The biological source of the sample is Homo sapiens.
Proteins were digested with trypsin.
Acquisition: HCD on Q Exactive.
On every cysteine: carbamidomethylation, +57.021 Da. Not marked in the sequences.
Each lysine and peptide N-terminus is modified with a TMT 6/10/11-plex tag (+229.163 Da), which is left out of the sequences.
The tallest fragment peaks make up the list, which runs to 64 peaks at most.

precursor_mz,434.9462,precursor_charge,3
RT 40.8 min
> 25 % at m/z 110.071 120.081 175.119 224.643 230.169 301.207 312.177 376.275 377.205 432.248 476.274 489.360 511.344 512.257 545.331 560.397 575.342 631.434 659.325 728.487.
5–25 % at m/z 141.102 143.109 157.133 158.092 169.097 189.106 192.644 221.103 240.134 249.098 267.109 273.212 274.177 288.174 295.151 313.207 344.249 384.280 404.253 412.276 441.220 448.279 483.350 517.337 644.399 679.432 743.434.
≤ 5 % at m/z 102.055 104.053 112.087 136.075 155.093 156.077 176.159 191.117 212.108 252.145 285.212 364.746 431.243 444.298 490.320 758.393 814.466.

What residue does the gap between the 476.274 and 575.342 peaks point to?
A difference of 99.068 is observed; it matches valine (V), residue mass 99.068.

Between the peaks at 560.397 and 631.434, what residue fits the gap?
That is a gap of 71.037, so it matches alanine (A) (residue mass 71.037).

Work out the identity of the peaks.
[(376.275, "y1"), (489.360, "y2"), (560.397, "y3"), (631.434, "y4"), (728.487, "y5"), (364.746, "y5++"), (377.205, "b1"), (476.274, "b2"), (575.342, "b3"), (743.434, "b5"), (814.466, "b6"), (412.276, "b2-CH4SO"), (511.344, "b3-CH4SO"), (679.432, "b5-CH4SO"), (448.279, "a2"), (240.134, "internal-PAA"), (104.053, "imm(M)"), (230.169, "whole tag")]

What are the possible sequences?
1. M(+15.99)VVPAALK | 99%
Probably mixed in: AMLVFAEHR/3 at m/z 434.91, with y1 175.119, y2 312.177, b2 432.248, y3 441.220, y4 512.257, b3 545.331, b4 644.399, y5 659.325, y6 758.393